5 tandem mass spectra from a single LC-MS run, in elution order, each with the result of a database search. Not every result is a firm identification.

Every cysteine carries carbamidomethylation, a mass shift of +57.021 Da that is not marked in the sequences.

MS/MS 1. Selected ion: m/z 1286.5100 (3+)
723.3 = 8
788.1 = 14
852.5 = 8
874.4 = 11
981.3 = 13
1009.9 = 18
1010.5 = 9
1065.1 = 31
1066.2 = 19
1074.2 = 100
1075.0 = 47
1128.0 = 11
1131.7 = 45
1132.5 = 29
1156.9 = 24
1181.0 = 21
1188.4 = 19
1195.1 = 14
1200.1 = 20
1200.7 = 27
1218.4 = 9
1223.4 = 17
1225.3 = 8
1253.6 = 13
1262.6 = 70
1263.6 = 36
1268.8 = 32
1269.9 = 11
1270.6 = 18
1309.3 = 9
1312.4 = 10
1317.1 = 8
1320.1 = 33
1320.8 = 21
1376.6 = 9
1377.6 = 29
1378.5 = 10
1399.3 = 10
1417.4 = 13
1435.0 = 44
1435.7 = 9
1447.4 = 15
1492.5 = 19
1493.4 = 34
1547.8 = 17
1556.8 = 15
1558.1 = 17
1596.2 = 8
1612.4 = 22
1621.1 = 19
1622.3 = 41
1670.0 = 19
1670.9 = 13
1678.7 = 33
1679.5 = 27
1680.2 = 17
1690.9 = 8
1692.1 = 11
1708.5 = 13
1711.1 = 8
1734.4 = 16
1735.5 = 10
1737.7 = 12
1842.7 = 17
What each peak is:
* 723.3 = y12++
* 981.3 = y16++
* 1009.9 = y17++
* 1074.2 = y18++
* 1131.7 = y19++
* 1181.0 = y20++
* 1262.6 = y21++
* 1320.1 = y22++
* 1377.6 = y23++
* 1435.0 = y24++
* 1492.5 = y25++
* 1218.4 = b10+
* 1558.1 = b26++
* 1065.1 = y18-H2O++
Leading candidate: EEIQDEEDDDDYVDEGEEEEEEEEEGPRGEKR picked at isotope +1 (90%)
Theoretical neutral mass: 3855.4998 Da | Explained intensity: 35% | Order not shown by the fragments: E1-E7, E21-G26, P27-R32

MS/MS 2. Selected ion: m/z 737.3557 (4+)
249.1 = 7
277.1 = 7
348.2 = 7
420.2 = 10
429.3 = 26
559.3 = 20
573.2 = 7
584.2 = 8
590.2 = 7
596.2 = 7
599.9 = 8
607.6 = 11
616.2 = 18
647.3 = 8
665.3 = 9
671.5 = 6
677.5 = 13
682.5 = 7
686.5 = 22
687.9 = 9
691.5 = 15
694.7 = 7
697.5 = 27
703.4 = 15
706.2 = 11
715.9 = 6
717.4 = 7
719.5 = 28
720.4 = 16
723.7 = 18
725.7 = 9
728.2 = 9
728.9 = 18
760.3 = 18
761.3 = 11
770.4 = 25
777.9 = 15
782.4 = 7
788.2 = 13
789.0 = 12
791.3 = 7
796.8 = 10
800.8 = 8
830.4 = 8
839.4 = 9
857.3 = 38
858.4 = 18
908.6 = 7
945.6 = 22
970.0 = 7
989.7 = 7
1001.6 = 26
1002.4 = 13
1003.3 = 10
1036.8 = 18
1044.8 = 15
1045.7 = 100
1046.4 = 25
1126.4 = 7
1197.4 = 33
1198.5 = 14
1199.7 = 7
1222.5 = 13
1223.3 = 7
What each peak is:
* 559.3 = y5+
* 616.2 = y6+
* 703.4 = y7+
* 760.3 = y8+
* 686.5 = y14++
* 671.5 = b7+
* 665.3 = b13++
* 788.2 = b15++
* 945.6 = b18++
* 1002.4 = b19++
* 777.9 = b23+++
* 677.5 = y14-H2O++
* 429.3 = b9++ or y9++
* 697.5 = y20+++ or b20+++
* 839.4 = b9-H2O+ or y9-H2O+
* 857.3 = y9+ or b9+
* 1045.7 = y20++ or b20++
* 761.3 = y8+ isotope
Leading candidate: AEVGKGESVITEEMN[Deamidated]GKELSPGSGPGETR (60%)

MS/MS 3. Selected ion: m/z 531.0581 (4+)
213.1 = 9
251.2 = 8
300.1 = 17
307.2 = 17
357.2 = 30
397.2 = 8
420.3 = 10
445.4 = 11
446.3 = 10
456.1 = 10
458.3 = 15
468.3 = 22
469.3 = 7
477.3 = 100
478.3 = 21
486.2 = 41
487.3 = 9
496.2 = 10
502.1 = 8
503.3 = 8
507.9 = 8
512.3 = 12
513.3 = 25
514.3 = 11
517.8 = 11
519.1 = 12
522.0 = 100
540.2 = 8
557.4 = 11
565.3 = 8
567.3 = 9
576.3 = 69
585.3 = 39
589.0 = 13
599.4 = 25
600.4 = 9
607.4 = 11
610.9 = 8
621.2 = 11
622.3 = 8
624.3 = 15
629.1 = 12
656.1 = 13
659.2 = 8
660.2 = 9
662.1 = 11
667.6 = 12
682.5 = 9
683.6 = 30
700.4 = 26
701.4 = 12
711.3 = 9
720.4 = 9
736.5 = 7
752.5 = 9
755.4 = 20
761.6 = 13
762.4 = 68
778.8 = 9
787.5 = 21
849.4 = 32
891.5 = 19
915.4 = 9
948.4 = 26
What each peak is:
* 357.2 = y3+
* 486.2 = y4+
* 599.4 = y5+
* 700.4 = y6+
* 787.5 = y7+
* 629.1 = y11++
* 778.8 = y14++
* 251.2 = b2+
* 565.3 = b5+
* 736.5 = b7+
* 610.9 = b11++
* 667.6 = b12++
* 761.6 = b14++
* 507.9 = b14+++
* 752.5 = b14-H2O++
* 487.3 = y4+ isotope
* 600.4 = y5+ isotope
* 701.4 = y6+ isotope
Leading candidate: HLNLSGNKIKDLSTIEPLK picked at isotope +1 (99%)
Theoretical neutral mass: 2119.2001 Da | Explained intensity: 23% | Order not shown by the fragments: H1-L2, N3-S5, G6-N7, I9-D11, P17-K19

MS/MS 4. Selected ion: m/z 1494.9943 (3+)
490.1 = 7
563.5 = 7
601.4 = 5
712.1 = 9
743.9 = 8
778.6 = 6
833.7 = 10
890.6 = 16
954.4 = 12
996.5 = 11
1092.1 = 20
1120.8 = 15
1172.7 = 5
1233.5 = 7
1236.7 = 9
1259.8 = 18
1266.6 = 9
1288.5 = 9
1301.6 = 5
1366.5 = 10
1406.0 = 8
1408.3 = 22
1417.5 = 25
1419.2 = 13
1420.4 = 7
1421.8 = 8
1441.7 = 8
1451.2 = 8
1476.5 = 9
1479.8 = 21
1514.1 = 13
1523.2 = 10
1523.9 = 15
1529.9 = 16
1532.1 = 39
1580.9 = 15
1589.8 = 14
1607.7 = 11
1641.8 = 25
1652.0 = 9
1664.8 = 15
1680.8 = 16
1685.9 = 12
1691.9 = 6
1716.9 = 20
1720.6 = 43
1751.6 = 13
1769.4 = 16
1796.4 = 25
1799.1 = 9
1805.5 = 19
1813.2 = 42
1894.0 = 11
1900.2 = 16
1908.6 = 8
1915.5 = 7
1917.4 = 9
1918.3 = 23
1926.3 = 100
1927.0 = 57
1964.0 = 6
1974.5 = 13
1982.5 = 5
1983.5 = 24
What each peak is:
* 743.9 = y12++
* 890.6 = y14++
* 1092.1 = y18++
* 1120.8 = y19++
* 1366.5 = y23++
* 1532.1 = y27++
* 1589.8 = y28++
* 1720.6 = y30++
* 1813.2 = y31++
* 1926.3 = y33++
* 1441.7 = y37+++
* 1476.5 = b12+
* 1751.6 = b15+
* 1417.5 = b25++
* 1964.0 = y16-H2O+
* 1451.2 = y25-H2O++
* 1523.2 = y27-H2O++
* 1580.9 = y28-H2O++
* 1917.4 = y33-H2O++
* 490.1 = a4+
Leading candidate: CVEELPEWNFDGSSTFQSEGSNSDMYLHPVAMFRDPFR picked at isotope +1 (90%)
Theoretical neutral mass: 4480.9464 Da | Explained intensity: 41% | Order not shown by the fragments: V2-L5, P6-E7, N9-F10, S13-T15, F16-E19, S21-D24, L27-R38

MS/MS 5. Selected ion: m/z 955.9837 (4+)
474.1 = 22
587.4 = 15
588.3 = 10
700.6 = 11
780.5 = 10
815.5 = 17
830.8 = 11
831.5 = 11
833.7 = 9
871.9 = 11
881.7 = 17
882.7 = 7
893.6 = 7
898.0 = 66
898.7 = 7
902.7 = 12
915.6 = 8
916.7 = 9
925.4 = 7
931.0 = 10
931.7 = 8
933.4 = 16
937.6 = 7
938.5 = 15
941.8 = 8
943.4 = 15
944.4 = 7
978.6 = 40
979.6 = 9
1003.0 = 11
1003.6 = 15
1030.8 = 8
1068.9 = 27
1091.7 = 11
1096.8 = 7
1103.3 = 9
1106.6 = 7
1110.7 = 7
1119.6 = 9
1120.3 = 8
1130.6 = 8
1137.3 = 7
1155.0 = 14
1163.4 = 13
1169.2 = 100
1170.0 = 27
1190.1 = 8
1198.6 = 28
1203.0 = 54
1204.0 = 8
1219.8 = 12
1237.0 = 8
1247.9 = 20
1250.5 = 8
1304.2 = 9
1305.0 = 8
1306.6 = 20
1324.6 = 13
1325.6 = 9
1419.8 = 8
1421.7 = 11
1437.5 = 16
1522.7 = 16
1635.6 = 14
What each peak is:
* 474.1 = y4+
* 1130.6 = y10+
* 700.6 = y12++
* 780.5 = y13++
* 881.7 = y15++
* 931.0 = y16++
* 1003.0 = y18++
* 1068.9 = y19++
* 1155.0 = y21++
* 1247.9 = y23++
* 1304.2 = y24++
* 915.6 = y25+++
* 1169.2 = y32+++
* 1203.0 = y33+++
Leading candidate: LTTPTYGDLNHLVSATMSGVTTCLRFPGQLNADLR picked at isotope +1 (65%)

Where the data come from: The origin of the sample is Rattus norvegicus. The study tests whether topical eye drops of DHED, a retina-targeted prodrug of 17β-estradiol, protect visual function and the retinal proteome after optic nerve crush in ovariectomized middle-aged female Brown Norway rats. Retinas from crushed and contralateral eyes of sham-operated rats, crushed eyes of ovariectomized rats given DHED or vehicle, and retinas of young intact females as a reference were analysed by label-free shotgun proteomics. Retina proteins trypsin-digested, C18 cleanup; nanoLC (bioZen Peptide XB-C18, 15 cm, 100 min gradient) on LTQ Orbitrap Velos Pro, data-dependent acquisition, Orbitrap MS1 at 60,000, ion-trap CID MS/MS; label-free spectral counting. Conditions of this sample: strain: Brown Norway; material: retina. Proteolysis was carried out with trypsin. Recorded on LTQ Orbitrap Velos. Fragment masses are of low resolution, good to about 0.5 m/z.